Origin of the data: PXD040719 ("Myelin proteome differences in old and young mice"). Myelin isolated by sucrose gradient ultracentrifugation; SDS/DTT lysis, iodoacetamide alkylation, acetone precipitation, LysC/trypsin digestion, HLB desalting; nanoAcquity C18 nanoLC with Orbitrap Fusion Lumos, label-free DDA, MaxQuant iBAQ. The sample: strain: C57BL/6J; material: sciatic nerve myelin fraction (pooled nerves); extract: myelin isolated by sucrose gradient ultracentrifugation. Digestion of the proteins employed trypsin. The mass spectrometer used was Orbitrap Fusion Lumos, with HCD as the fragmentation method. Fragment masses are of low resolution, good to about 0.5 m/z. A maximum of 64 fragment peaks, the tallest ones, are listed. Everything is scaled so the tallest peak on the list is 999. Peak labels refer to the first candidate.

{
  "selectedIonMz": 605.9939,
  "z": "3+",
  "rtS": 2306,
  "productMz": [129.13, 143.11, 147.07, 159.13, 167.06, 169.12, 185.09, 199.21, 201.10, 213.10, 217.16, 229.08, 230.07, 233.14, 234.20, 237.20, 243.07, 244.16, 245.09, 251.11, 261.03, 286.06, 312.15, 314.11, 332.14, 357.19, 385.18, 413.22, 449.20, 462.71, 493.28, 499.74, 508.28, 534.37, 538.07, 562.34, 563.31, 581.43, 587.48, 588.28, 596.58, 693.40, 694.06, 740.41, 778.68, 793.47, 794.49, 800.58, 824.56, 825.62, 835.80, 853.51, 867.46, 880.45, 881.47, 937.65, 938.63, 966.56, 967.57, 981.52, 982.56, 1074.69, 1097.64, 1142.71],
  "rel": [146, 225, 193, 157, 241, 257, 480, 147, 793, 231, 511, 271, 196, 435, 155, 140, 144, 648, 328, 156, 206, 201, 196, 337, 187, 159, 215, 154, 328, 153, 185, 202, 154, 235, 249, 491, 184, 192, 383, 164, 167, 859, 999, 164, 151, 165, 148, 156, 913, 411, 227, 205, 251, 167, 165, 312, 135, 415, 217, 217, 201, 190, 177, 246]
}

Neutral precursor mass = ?
Using (m/z − 1.00728) × 3, the mass is 1814.960 Da.

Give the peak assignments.
147.07 -> y1, 244.16 -> y2, 357.19 -> y3, 824.56 -> y7, 937.65 -> y8, 1074.69 -> y9, 538.07 -> y9^2, 587.48 -> y10^2, 693.40 -> y12^2, 778.68 -> y14^2, 261.03 -> b2, 332.14 -> b3, 129.13 -> y1-H2O, 581.43 -> y5-NH3, 314.11 -> b3-H2O, 233.14 -> a2, 243.07 -> b2-H2O or y4^2, 413.22 -> b4-H2O or y7^2, 835.80 -> b15^2 or y15-NH3^2, 825.62 -> y7+i, 938.63 -> y8+i

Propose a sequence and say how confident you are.
EMAVPDVHLPELQLPK
Chance of being right: 0.99
Could also be: -

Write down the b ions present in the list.
b2 and b3.